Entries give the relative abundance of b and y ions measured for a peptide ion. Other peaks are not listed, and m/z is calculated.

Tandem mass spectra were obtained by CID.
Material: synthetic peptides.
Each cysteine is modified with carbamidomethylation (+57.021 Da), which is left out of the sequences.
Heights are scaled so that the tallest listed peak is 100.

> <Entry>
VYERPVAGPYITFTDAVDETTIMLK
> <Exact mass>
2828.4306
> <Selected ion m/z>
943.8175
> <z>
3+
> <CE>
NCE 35
Ion m/z  int (%)  annotation
391.237  33  y3
392.182  6  b3
504.321  16  y4
548.283  4  b4
566.793  4  b10(2+)
605.369  18  y5
618.313  1  y11(2+)
623.335  14  b11(2+)
645.336  3  b5
668.837  1  y12(2+)
673.859  19  b12(2+)
706.417  19  y6
742.371  5  y13(2+)
744.404  8  b6
747.393  17  b13(2+)
792.895  7  y14(2+)
797.917  32  b14(2+)
815.441  9  b7
835.459  23  y7
849.437  2  y15(2+)
855.430  32  b15(2+)
872.462  5  b8
890.949  100  b16(2+)
950.486  41  y8
997.997  21  b18(2+)
1008.006  3  y18(2+)
1049.555  51  y9
1062.518  20  b19(2+)
1113.042  25  b20(2+)
1120.592  21  y10
1132.579  8  b10
1141.585  2  y21(2+)
1163.566  30  b21(2+)
1220.108  84  b22(2+)
1235.619  22  y11
1245.663  17  b11
1284.157  1  y23(2+)
1285.628  36  b23(2+)
1336.667  27  y12
1342.170  60  b24(2+)
1346.710  5  b12
1483.735  7  y13
1493.779  3  b13
1584.783  6  y14

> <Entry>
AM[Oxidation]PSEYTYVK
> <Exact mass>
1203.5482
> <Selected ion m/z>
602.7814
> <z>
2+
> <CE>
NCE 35
Ion m/z  int (%)  annotation
219.080  12  b2
493.745  16  y8(2+)
567.263  2  y9(2+)
673.356  1  y5
986.483  100  y8

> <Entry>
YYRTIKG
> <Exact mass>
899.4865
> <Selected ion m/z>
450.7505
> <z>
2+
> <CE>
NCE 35
Ion m/z  int (%)  annotation
204.134  12  y2
287.687  1  y5(2+)
317.218  2  y3
327.134  9  b2
369.219  3  y6(2+)
413.235  46  b6(2+)
418.266  4  y4
483.235  4  b3
574.367  15  y5
584.283  4  b4
697.367  100  b5
737.430  5  y6

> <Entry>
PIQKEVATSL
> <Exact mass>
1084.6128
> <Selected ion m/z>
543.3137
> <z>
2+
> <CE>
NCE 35
Ion m/z  int (%)  annotation
211.144  30  b2
219.134  52  y2
320.182  20  y3
339.203  24  b3
374.216  4  y7(2+)
383.727  4  b7(2+)
391.219  23  y4
434.250  25  b8(2+)
438.245  5  y8(2+)
467.298  9  b4
477.766  71  b9(2+)
490.287  11  y5
494.787  7  y9(2+)
596.340  13  b5
619.330  4  y6
695.409  75  b6
747.425  32  y7
766.446  63  b7
867.493  74  b8
875.483  100  y8
954.525  11  b9
988.567  10  y9

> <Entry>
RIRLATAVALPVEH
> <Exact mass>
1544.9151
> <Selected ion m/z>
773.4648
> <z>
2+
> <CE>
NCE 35
Ion m/z  int (%)  annotation
285.119  3  y2
384.188  2  y3
441.288  2  b8(2+)
468.761  2  y9(2+)
476.806  8  b9(2+)
481.241  23  y4
533.348  13  b10(2+)
581.875  7  b11(2+)
594.325  2  y5
610.415  3  b5
631.409  14  b12(2+)
638.872  2  y12(2+)
665.362  3  y6
695.414  2  y13(2+)
695.930  100  b13(2+)
711.462  3  b6
764.430  10  y7
782.500  7  b7
835.467  2  y8
881.568  4  b8
936.515  6  y9
952.605  2  b9
1007.552  2  y10
1065.689  13  b10
1261.810  13  b12
1276.737  3  y12
1389.821  26  y13
1390.853  26  b13

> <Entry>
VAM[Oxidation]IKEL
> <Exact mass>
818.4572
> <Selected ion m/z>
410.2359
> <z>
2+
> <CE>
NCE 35
Ion m/z  int (%)  annotation
132.102  11  y1
171.113  28  b2
261.145  5  y2
318.148  28  b3
325.183  38  y5(2+)
344.689  13  b6(2+)
360.702  27  y6(2+)
389.239  26  y3
431.232  12  b4
502.324  53  y4
559.327  8  b5
649.359  100  y5
688.370  34  b6
720.396  26  y6